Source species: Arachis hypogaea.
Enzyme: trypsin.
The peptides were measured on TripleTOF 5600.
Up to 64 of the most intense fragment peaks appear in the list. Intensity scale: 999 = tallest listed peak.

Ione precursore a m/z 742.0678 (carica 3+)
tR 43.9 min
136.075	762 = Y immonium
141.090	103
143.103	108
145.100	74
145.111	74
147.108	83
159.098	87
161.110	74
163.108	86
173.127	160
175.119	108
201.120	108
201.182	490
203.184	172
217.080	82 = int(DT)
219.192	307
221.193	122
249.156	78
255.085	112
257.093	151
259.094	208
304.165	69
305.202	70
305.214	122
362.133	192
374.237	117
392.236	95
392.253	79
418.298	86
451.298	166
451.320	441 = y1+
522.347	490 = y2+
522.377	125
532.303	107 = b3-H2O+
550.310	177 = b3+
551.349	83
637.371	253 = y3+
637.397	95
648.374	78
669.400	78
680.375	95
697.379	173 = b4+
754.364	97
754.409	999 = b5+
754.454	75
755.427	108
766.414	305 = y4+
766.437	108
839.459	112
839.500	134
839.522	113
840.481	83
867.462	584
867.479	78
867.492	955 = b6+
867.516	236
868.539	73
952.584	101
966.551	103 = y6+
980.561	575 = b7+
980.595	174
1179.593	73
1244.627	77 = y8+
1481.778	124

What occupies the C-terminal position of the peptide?
Lysine, symbol K.

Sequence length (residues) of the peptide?
Length: 15 residues.

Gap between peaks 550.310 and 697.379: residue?
Observed difference: 147.069. Matching residue: phenylalanine (F). Residue mass: 147.068.

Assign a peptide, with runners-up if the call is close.
[+304.2054]-STGFGLIYDTVEN[+0.9840]AK[+304.2054]
Match confidence: 0.98